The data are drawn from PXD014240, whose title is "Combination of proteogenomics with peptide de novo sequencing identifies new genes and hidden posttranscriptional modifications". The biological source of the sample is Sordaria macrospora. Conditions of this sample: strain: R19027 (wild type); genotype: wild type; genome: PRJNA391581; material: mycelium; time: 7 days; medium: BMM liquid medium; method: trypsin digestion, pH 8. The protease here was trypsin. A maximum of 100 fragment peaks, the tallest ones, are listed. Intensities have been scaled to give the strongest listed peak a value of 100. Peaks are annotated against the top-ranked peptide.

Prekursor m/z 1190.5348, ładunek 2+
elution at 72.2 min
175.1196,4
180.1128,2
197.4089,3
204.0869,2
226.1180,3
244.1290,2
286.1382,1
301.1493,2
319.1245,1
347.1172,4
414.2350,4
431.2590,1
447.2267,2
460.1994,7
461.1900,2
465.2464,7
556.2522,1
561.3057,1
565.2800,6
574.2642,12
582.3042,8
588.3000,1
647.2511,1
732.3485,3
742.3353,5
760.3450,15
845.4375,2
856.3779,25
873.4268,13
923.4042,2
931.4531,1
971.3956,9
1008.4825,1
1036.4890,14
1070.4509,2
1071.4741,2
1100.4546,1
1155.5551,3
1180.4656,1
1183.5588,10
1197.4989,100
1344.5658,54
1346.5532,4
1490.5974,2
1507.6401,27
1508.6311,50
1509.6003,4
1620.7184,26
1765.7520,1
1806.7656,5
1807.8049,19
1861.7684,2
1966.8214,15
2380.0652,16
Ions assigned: 175.1196: y1, 244.1290: int DK, 286.1382: b3, 301.1493: int GDK, 319.1245: int C[Carbamidomethyl]W-CO, 347.1172: int C[Carbamidomethyl]W, 414.2350: b4, 460.1994: int C[Carbamidomethyl]WL, 556.2522: b5-H2O, 565.2800: y4-NH3, 574.2642: b5, 582.3042: y4, 588.3000: int KC[Carbamidomethyl]WL, 732.3485: a6, 742.3353: y5, 760.3450: b6, 845.4375: a7, 856.3779: y6, 873.4268: b7, 971.3956: y7, 1036.4890: b8, 1100.4546: y8, 1180.4656: y9-NH3, 1183.5588: b9, 1197.4989: y9, 1344.5658: y10, 1490.5974: y11-NH3, 1507.6401: y11, 1508.6311: y11 13C, 1620.7184: y12, 1966.8214: y14, 2380.0652: prec
Putative peptide: IGDKC[Carbamidomethyl]WLYFPEDNC[Carbamidomethyl]PFYR, secure
Calculated monoisotopic mass: 2379.0453 Da
Precursor mass error: +4.1 ppm
Bond coverage: 13 of 17